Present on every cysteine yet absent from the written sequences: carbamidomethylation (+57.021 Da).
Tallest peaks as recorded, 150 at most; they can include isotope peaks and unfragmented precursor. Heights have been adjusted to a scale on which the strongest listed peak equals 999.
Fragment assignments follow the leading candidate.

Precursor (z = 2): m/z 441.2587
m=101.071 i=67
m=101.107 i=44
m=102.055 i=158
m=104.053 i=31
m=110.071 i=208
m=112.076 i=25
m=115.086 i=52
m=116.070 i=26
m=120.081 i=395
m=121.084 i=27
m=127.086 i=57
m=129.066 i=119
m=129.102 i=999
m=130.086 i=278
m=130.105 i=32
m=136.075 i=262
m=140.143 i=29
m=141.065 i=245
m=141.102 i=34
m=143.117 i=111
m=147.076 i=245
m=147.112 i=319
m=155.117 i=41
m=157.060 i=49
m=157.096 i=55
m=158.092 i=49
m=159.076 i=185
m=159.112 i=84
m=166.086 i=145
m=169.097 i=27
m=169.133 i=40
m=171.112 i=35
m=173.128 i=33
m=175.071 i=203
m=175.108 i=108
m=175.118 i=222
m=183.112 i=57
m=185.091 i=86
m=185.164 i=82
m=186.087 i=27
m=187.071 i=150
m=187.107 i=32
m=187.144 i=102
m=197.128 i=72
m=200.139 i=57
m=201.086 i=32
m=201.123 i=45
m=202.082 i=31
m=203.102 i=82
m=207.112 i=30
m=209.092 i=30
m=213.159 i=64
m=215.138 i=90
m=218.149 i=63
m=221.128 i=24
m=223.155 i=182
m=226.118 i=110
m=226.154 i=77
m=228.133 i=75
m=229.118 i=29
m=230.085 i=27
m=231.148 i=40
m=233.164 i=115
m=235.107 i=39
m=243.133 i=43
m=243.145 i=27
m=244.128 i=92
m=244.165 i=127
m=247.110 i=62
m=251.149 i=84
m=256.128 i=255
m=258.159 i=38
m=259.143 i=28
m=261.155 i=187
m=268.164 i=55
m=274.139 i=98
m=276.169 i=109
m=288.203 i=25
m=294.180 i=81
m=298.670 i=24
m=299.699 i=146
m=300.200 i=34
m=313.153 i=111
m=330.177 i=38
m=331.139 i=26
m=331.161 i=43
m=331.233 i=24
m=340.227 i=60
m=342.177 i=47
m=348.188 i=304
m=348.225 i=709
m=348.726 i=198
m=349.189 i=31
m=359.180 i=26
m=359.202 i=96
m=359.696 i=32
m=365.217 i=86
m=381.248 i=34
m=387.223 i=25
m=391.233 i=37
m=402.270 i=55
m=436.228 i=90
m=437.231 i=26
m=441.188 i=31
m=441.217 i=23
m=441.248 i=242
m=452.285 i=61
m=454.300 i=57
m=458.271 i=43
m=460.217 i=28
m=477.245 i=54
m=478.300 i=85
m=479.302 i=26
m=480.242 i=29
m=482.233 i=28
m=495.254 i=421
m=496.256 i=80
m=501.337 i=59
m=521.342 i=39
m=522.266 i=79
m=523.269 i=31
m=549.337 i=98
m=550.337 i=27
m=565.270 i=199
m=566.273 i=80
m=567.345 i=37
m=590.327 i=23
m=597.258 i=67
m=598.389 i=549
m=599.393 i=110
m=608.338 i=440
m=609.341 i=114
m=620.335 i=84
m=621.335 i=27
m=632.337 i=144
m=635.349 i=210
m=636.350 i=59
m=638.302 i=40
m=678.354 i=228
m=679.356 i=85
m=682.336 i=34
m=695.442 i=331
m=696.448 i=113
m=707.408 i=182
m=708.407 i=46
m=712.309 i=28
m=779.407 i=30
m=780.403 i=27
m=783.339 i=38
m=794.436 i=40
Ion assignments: y1 +K = 147.112, y2 +A = 218.149, y3 +L = 331.233, y4 +A = 402.270, y5 +V = 501.337, y6 +P = 598.389, y6++ = 299.699, y7 +P = 695.442, y7++ = 348.225, b2 +AD = 187.071, b5 +PPV = 480.242, y1-H2O = 129.102, y1-NH3 = 130.086, y2-H2O = 200.139, y2-NH3 = 201.123, a2 = 159.076, a3 = 256.128, PVA internal = 268.164, PPV internal = 294.180, PPVA internal = 365.217, PVAL internal = 381.248, PVALA internal = 452.285, PPVAL internal = 478.300, PPVALA internal = 549.337, Imm-K = 101.107, y1-H2O isotope = 130.105, y6++ isotope = 300.200, y7++ isotope = 348.726, PPVAL internal isotope = 479.302, PPVALA internal isotope = 550.337, y6 isotope = 599.393, y7 isotope = 696.448
First choice: ADPPVALAK - confident
PTMs: none
Elemental formula: C40H68N10O12
Mass error: +1.2 ppm
Matched intensity: 35%
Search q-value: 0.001
Measured neutral mass: 880.503 Da
Order not shown by the fragments: A1-D2

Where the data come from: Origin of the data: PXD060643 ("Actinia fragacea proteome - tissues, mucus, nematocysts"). Sample from Actinia fragacea. Experimental condition: material: nematocysts; extract: SDT buffer protein extract, trypsin digest. Proteins were cut into peptides with trypsin. Which instrument? Q Exactive HF.